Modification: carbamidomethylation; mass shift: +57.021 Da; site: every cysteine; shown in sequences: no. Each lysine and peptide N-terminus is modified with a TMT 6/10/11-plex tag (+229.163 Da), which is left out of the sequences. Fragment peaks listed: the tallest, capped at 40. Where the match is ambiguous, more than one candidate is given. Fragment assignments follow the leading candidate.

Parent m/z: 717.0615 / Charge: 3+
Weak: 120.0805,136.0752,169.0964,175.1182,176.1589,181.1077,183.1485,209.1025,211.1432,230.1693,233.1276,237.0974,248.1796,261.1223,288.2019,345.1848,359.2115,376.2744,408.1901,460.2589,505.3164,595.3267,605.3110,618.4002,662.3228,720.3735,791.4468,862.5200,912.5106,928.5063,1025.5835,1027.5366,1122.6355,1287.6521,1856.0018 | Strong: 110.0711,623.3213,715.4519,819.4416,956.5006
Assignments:
* 110.0711 = Imm-H
* 715.4519 = y4
* 819.4416 = b5
* 956.5006 = b6
* 623.3213 = b3
* 261.1223 = int YP
* 1122.6355 = y7
* 230.1693 = whole tag
* 376.2744 = y1
* 233.1276 = int YP-CO
* 1027.5366 = b7
* 862.5200 = y5
* 720.3735 = b4
* 791.4468 = a5
* 505.3164 = y2
* 209.1025 = int HA
* 618.4002 = y3
* 460.2589 = b2
* 136.0752 = Imm-Y
* 928.5063 = a6
* 408.1901 = int PYF
* 181.1077 = int HA-CO
* 595.3267 = a3
* 359.2115 = b1
* 120.0805 = Imm-F
* 183.1485 = int PL-CO
* 169.0964 = int AP
* 1025.5835 = y6
* 605.3110 = b3-H2O
* 211.1432 = int PL
* 1287.6521 = b9
Putative peptide: ETYPVHAPYFPLEK
ID confidence: secure, 99%
PTMs: only the fixed ones; Chemical formula: C98[13C]8H155N19[15N]2O26; Bond coverage: 13 of 13; Residues the ladder does not order: none

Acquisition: This one is from Nematostella vectensis. The sample: material: decellularized mesoglea (extracellular matrix). Proteins were proteolysed with trypsin. Instrument of acquisition: Q Exactive.